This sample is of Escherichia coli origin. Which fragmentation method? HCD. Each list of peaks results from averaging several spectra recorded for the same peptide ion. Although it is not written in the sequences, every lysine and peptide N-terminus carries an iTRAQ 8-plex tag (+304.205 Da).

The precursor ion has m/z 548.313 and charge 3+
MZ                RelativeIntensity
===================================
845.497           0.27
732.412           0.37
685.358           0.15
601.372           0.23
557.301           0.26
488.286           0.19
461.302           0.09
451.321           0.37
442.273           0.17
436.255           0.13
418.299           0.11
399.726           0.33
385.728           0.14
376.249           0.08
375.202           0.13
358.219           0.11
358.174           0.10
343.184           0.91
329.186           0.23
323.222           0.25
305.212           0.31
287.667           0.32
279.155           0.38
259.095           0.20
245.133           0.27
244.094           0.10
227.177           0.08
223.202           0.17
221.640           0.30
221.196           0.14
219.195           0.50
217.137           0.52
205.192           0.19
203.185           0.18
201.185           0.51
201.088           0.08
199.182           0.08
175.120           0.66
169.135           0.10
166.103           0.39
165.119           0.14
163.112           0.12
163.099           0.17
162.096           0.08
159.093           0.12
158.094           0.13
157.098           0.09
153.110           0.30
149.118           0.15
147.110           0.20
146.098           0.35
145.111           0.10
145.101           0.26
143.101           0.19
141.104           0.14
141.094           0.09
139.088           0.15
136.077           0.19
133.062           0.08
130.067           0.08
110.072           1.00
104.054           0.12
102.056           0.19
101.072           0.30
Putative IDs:
1. HDQLLMLIAER	0.99
Modified residues: only the fixed ones
Calculated monoisotopic mass: 1641.9179 Da
Organism: Escherichia coli
Order not shown by the fragments: A9-E10
Identified fragments: 101.07 -> immonium Q, 102.06 -> immonium E, 104.05 -> immonium M, 110.07 -> immonium H, 158.09 -> y1-NH3, 175.12 -> y1, 221.64 -> b1^2, 279.16 -> b2^2, 305.21 -> tag ion, 343.18 -> b3^2, 358.17 -> y3-NH3, 358.22 -> internal LLM, 375.20 -> y3, 399.73 -> b4^2, 442.27 -> b1, 488.29 -> y4, 557.30 -> b2, 601.37 -> y5, 685.36 -> b3, 732.41 -> y6, 845.50 -> y7